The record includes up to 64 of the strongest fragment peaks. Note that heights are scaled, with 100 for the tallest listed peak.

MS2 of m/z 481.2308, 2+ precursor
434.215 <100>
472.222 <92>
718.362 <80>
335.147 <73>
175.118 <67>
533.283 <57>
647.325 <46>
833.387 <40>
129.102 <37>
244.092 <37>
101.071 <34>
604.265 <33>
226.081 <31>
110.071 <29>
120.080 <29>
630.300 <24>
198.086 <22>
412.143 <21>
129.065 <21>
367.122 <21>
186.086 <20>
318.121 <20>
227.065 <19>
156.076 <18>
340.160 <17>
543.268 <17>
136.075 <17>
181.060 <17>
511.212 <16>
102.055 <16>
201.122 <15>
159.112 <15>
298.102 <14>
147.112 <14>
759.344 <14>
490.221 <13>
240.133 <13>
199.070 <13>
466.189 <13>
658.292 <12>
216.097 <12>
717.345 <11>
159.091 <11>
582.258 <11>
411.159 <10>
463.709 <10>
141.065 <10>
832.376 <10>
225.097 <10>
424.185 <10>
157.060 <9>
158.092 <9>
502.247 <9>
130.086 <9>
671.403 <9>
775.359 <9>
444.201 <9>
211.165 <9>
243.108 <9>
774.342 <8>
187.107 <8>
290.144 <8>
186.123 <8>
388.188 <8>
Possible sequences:
1. QDANVVC(cam)R: confident, 99%
Mods: carbamidomethylation on C7
Theoretical neutral mass: 960.4447 Da
Error: +2.4 ppm
Cleavages seen: 7 of 7
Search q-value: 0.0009
Residues the ladder does not order: none
Annotation: 101.071 [a1], 158.092 [y1-NH3], 175.118 [y1], 186.086 [internal AN], 216.097 [a2], 226.081 [b2-H2O], 227.065 [b2-NH3], 244.092 [b2], 298.102 [b3-NH3], 318.121 [y2-NH3], 335.147 [y2], 411.159 [b4-H2O], 412.143 [b4-NH3], 434.215 [y3], 472.222 [precursor-H2O++], 511.212 [b5-NH3], 533.283 [y4], 630.300 [y5-NH3], 647.325 [y5], 718.362 [y6], 833.387 [y7]

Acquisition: The material is from Actinia fragacea. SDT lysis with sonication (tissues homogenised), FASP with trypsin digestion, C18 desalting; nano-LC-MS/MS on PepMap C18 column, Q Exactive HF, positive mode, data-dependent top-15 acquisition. Protein digestion was performed with trypsin. For these measurements the instrument was Q Exactive HF.